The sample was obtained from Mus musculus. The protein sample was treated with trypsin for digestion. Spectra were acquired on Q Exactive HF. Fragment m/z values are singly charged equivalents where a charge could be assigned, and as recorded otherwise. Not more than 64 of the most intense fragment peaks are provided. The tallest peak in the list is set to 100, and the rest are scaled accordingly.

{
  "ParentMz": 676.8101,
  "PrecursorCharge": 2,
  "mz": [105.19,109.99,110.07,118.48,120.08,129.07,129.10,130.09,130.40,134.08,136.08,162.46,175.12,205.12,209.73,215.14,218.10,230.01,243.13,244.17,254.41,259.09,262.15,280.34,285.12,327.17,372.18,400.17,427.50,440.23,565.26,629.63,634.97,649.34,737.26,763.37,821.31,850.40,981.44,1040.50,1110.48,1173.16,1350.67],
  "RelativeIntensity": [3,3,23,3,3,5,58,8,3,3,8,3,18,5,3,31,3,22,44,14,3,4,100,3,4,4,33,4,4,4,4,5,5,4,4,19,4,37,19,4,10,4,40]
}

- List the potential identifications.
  {"LEEMSSGNKDSR": "99%"}

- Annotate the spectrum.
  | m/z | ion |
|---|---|
| 262.15 | y2 |
| 243.13 | b2 |
| 850.40 | y8 |
| 372.18 | b3 |
| 215.14 | a2 |
| 763.37 | y7 |
| 981.44 | y9 |
| 175.12 | y1 |
| 1110.48 | y10 |
| 259.09 | internal EE |

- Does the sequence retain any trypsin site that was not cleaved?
  1 missed: after K9.

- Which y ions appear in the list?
  y1, y2, y7, y8, y9 and y10.

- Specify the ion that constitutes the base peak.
  m/z 262.15 is y2: the last 2 residues (SR), charge 1+.

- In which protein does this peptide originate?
  CCAAT/enhancer-binding protein zeta (Cebpz, P53569), residues 315 to 326.